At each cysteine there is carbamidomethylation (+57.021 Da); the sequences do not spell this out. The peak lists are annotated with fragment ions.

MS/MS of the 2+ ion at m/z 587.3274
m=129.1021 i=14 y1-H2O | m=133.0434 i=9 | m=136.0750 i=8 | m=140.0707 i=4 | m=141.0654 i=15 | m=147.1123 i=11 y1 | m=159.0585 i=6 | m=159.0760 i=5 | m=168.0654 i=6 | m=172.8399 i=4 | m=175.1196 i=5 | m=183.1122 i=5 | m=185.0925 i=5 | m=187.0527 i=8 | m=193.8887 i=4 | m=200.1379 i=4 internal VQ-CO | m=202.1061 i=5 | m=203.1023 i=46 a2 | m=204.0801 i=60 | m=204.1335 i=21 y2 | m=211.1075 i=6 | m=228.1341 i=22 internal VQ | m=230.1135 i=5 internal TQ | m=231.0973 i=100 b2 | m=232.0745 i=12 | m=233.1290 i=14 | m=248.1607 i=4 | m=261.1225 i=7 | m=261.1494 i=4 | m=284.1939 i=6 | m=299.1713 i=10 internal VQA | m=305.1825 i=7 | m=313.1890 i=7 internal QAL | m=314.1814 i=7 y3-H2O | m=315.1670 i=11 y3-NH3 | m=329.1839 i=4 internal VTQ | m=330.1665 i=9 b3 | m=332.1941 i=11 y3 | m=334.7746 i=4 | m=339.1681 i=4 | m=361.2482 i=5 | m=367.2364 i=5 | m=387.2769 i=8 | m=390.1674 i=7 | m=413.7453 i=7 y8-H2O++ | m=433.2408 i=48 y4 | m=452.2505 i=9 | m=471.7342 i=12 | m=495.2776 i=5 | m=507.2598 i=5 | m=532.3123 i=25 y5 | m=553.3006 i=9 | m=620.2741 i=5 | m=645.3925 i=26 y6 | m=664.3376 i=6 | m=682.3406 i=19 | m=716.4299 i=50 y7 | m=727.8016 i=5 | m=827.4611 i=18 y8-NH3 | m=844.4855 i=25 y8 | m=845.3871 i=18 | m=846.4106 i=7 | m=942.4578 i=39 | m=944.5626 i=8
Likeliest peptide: TEVQALVTQGK (confident, 99%)
Formula: C50H88N14O18
Theoretical neutral mass: 1172.6401 Da
Mass error: +0.1 ppm
Matched intensity: 55%
Bond coverage: 9 of 10
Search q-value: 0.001

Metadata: Proteins were digested with trypsin. MS2 spectra: HCD, acquired on Q Exactive HF.